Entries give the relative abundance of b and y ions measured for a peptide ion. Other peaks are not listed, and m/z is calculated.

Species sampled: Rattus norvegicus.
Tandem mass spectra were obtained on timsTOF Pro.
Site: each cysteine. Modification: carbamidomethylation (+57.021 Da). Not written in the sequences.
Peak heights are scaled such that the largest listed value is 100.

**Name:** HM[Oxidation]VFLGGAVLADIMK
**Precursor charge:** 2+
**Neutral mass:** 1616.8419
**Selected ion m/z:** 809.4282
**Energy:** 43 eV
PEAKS
384.170	100 b3
285.102	51 b2
644.323	51 b5
829.403	43 b8
758.365	42 b7
928.471	42 b9
1227.619	38 b12
917.512	37 y9
278.153	33 y2
506.264	33 y4
391.237	29 y3
701.344	27 b6
531.238	25 b4
1112.592	23 b11
577.301	20 y5
1087.618	19 y11
974.534	13 y10
1041.555	13 b10
1333.755	12 y13
1234.686	11 y12
690.385	6 y6
$$$$

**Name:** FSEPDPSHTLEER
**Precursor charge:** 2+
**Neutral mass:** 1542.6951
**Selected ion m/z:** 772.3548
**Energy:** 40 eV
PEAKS
1111.505	100 b10
433.204	94 y3
304.162	90 y2
1309.602	86 y11
968.480	83 y8
1180.559	57 y10
546.288	53 y4
784.395	51 y6
1083.506	51 y9
871.427	48 y7
576.230	12 b5
647.336	11 y5
$$$$

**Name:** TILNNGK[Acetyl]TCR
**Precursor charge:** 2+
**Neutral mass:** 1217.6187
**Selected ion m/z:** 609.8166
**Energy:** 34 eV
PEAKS
663.324	100 y5
891.410	69 y7
777.367	51 y6
1004.494	36 y8
783.436	32 b7
335.150	31 y2
328.223	22 b3
556.309	22 b5
436.197	20 y3
442.266	14 b4
1117.578	14 y9
606.303	13 y4
$$$$

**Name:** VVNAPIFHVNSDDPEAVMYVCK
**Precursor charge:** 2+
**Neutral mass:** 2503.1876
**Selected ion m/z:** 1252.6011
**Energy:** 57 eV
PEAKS
307.143	100 y2
384.224	87 b4
481.277	60 b5
569.275	58 y4
1413.603	54 y12
1178.632	45 b11
406.212	44 y3
741.429	44 b7
870.421	43 y7
1096.517	42 y9
700.316	37 y5
594.361	36 b6
878.488	34 b8
1408.686	32 b13
1326.570	31 y11
799.384	27 y6
1293.659	26 b12
977.557	15 b9
1211.543	8 y10
$$$$

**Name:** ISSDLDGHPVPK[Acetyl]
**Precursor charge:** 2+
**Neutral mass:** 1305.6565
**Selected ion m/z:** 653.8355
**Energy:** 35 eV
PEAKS
286.176	100 y2
676.378	79 y6
403.182	78 b4
922.427	76 b9
1021.495	72 b10
482.297	55 y4
516.266	53 b5
904.489	49 y8
791.405	44 y7
631.293	39 b6
1019.516	36 y9
619.356	35 y5
1106.548	33 y10
825.374	23 b8
1193.580	11 y11
$$$$

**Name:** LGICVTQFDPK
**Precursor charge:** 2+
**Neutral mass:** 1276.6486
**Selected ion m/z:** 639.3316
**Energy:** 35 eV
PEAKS
244.166	100 y2
994.466	100 y8
834.436	98 y7
506.261	94 y4
1107.550	73 y9
444.228	64 b4
634.320	62 y5
735.367	58 y6
1034.498	56 b9
772.402	52 b7
1164.572	43 y10
$$$$